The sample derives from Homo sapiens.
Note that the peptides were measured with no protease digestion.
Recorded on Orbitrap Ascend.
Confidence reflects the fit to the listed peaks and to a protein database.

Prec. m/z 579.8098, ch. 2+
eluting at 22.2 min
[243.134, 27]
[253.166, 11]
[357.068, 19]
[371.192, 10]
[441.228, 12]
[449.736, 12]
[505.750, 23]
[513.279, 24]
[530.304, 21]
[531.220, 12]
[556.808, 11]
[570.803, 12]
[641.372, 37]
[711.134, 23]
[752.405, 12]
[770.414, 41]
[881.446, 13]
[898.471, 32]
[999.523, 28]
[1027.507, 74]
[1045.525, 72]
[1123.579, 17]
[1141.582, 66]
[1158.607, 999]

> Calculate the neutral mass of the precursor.
1157.605 Da, i.e. (m/z − 1.00728) × 2.

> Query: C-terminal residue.
Leucine or isoleucine, written L/I.

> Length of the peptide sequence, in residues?
The peptide has 9 residues.

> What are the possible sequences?
1. LRNEKEQEL (prob. 0.99)

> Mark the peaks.
y2-H2O: 243.134
b2-NH3: 253.166
y3-H2O: 371.192
b7-NH3^2: 441.228
b7^2: 449.736
b8-NH3^2: 505.750
b4: 513.279
prec-H2O^2: 570.803
b5: 641.372
b6-H2O: 752.405
b6: 770.414
b7-NH3: 881.446
b7: 898.471
a8: 999.523
b8: 1027.507
y8: 1045.525
prec: 1158.607

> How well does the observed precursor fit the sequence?
The m/z calculates to 579.8093, so the error is +0.9 ppm.

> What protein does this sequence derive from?
DNA topoisomerase 2-alpha (TOP2A, P11388), residues 1147 to 1155.

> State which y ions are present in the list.
y8.